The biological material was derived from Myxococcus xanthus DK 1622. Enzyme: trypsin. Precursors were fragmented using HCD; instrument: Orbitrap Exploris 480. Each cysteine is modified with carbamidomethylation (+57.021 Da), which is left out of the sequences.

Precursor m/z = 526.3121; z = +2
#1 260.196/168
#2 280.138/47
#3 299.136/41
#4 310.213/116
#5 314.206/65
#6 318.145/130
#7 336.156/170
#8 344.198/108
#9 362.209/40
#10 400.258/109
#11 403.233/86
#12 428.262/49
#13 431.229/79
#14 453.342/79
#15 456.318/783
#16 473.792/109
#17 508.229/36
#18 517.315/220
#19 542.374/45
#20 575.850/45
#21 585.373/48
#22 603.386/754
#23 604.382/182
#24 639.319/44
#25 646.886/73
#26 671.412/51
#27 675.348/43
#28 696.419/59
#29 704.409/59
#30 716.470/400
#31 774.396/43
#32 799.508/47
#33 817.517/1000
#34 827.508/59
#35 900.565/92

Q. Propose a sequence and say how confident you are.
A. SFTLFPVLK - high

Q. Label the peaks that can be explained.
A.
260.20,y2
310.21,internal-PVL
318.15,b3-H2O
336.16,b3
344.20,internal-FPV
362.21,internal-FTL
400.26,y7-H2O++
431.23,b4-H2O
456.32,y4
473.79,y8-H2O++
603.39,y5
675.35,b6-H2O
716.47,y6
799.51,y7-H2O
817.52,y7

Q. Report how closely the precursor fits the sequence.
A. Theory gives m/z 526.3130; the error is then -1.6 ppm.